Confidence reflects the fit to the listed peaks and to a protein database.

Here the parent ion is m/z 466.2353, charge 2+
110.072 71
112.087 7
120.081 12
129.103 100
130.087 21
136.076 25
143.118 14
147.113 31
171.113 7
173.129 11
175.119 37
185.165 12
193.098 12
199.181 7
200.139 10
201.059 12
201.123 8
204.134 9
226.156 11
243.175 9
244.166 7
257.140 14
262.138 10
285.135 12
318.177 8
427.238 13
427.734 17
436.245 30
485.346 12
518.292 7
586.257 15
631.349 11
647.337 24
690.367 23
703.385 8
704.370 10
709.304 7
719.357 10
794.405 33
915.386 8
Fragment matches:
110.072  immonium H
112.087  immonium R-NH3
120.081  immonium F
175.119  y1
257.140  a2
285.135  b2
518.292  y4
647.337  y5
794.405  y6
Candidates, best first: {"HFEETLR": "almost certain, 98%"}
PTMs: none | Formula: C41H62N12O13 | Mass error: +0.1 ppm | Backbone bonds with an ion: 4 of 6 | Organism: Tenebrio molitor

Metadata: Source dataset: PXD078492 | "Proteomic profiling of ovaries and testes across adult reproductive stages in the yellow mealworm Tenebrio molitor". Source species: Tenebrio molitor. The sample: material: ovary; time: 1 days post-eclosion. The proteins underwent trypsin digestion. The instrument in this experiment was Q Exactive HF; ions were fragmented by HCD.